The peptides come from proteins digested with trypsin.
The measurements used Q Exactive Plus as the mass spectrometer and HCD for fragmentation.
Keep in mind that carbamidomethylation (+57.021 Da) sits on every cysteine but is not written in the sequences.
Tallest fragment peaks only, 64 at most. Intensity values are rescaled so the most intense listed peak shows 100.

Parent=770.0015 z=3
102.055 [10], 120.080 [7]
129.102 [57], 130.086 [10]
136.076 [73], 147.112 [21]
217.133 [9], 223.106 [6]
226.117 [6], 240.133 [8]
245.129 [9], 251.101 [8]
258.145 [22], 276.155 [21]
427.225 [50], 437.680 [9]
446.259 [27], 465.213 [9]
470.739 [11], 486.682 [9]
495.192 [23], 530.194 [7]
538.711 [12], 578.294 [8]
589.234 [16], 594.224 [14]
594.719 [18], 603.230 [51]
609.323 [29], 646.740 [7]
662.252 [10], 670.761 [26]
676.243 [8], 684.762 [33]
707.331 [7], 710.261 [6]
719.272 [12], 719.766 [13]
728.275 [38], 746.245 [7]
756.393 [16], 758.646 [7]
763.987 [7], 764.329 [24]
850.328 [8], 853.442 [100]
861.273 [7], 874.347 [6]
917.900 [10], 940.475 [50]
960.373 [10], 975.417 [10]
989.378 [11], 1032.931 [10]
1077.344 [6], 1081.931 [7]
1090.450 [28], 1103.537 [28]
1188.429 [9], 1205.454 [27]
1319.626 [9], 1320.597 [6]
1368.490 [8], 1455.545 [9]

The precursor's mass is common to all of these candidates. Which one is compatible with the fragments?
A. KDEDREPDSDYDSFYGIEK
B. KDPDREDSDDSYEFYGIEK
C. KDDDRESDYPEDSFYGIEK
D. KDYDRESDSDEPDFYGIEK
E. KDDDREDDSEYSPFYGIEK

Chosen: E (KDDDREDDSEYSPFYGIEK). Number of matched b and y ions: 9 for A, 9 for B, 11 for C, 10 for D and 27 for E.

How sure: very high
Fragment matches: y1 at 147.112; y2 at 276.155; y4 at 446.259; y5 at 609.323; y6 at 756.393; y7 at 853.442; y7++ at 427.225; y8 at 940.475; y8++ at 470.739; y9 at 1103.537; y11 at 1319.626; y15++ at 917.900; y16++ at 975.417; y17++ at 1032.931; y18++ at 1090.450; b7 at 874.347; b7++ at 437.680; b8 at 989.378; b8++ at 495.192; b9++ at 538.711; b10 at 1205.454; b10++ at 603.230; b11++ at 684.762; b12 at 1455.545; b12++ at 728.275; b14++ at 850.328; b16++ at 960.373; y1-H2O at 129.102; y1-NH3 at 130.086; y2-H2O at 258.145; y18-NH3++ at 1081.931; b2-H2O at 226.117; b8-NH3++ at 486.682; b9-NH3++ at 530.194; b10-NH3 at 1188.429; b10-H2O++ at 594.224; b10-NH3++ at 594.719; b11-NH3++ at 676.243; b12-H2O++ at 719.272; b12-NH3++ at 719.766; precursor-H2O+++ at 763.987; precursor-NH3+++ at 764.329; int. PF-CO at 217.133; int. YS-CO at 223.106; int. PF at 245.129; int. YS at 251.101; int. PFYG at 465.213; int. PFYGI at 578.294; E immonium at 102.055; F immonium at 120.080; Y immonium at 136.076